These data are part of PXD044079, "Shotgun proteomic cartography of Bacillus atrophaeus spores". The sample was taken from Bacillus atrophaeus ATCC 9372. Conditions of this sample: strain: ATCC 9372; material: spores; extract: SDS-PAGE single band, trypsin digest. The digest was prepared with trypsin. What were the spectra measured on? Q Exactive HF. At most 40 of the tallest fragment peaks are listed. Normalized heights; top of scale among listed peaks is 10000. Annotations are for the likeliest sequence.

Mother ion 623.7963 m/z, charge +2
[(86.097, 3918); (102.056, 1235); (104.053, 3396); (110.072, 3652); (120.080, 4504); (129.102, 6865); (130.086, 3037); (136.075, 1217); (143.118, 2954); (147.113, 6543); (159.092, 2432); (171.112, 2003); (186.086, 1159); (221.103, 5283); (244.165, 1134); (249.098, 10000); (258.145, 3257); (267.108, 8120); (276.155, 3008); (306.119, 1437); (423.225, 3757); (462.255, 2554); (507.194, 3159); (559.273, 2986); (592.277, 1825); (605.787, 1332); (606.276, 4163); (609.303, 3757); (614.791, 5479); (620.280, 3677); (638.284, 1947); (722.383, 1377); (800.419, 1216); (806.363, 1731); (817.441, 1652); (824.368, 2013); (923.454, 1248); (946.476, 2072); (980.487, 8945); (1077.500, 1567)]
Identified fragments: immonium L/I 86.097, a1 102.056, immonium H 110.072, immonium F 120.080, y1-H2O 129.102, y1-NH3 130.086, y1 147.113, immonium W 159.092, b2-H2O 249.098, y2-H2O 258.145, b2 267.108, y2 276.155, b3-H2O 306.119, y3 423.225, b5-H2O 507.194, y9^2 559.273, y4-NH3 592.277, y4 609.303, precursor-H2O^2 614.791, b6-H2O 620.280, b6 638.284, y5 722.383, b7-H2O 806.363, b7 824.368, y7 923.454, y8 980.487
Assignment: EHGSNIWFEK - high
Elemental formula: C57H79N15O17
Theoretical neutral mass: 1245.5778 Da
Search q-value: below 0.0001
Protein match: Isoleucine--tRNA ligase (ileS, A0ABM5LW45)
Precursor neutral mass: 1245.578 Da